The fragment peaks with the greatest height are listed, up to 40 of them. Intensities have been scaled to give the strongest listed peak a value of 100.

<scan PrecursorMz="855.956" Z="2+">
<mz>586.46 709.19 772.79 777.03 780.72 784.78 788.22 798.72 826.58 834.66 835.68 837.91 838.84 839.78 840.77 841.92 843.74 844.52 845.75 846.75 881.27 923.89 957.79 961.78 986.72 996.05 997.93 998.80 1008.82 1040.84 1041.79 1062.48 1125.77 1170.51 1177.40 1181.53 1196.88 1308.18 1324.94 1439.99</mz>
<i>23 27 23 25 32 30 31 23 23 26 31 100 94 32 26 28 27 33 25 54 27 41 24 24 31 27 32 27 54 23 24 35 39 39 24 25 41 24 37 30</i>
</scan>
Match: SVADAVAVLDAIAGADPR
Conf.: 0.50
Peak labels:
1196.88  b13
1125.77  b12
1324.94  b15
1439.99  b16
586.46  y6
826.58  b9

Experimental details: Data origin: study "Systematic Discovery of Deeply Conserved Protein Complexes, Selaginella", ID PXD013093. The sample was taken from Selaginella moellendorffii. Sample details: run type: fraction series; material: green tissue; extract: native protein extract, size exclusion chromatography; fraction: SEC fraction 23. Proteins were subjected to digestion with trypsin. Spectra from Orbitrap Fusion Lumos. MS2 resolution: low (0.5 m/z tolerance).